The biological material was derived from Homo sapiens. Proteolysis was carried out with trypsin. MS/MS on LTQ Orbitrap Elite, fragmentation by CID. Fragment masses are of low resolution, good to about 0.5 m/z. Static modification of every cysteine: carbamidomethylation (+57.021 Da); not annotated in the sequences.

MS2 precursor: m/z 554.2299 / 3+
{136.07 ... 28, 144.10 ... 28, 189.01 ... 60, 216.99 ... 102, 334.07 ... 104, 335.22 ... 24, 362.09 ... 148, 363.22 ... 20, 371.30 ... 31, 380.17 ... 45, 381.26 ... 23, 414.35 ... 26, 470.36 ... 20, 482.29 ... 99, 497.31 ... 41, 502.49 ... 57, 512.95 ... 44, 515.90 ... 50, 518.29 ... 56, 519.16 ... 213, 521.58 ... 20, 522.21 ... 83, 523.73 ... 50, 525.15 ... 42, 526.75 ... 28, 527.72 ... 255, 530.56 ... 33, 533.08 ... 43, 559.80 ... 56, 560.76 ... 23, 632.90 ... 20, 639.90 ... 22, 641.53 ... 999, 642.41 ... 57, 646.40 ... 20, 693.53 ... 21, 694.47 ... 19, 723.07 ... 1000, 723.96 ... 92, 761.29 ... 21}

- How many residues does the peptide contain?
  The peptide is 14 residues long.

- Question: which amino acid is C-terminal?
  That is lysine (K).

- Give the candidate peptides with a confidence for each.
  - DTYYDFDAEAADHK (confidence 0.99)

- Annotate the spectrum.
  {"y12++": 723.07, "y11++": 641.53, "b3-H2O or y7-H2O++": 362.09, "b2": 216.99, "y12+++": 482.29, "a2": 189.01, "y9++": 502.49, "y10++": 559.80, "b3": 380.17, "b4-H2O": 525.15, "y7++": 371.30, "immonium Y": 136.07, "y4": 470.36}

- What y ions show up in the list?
  y4, y7, y9, y10, y11 and y12.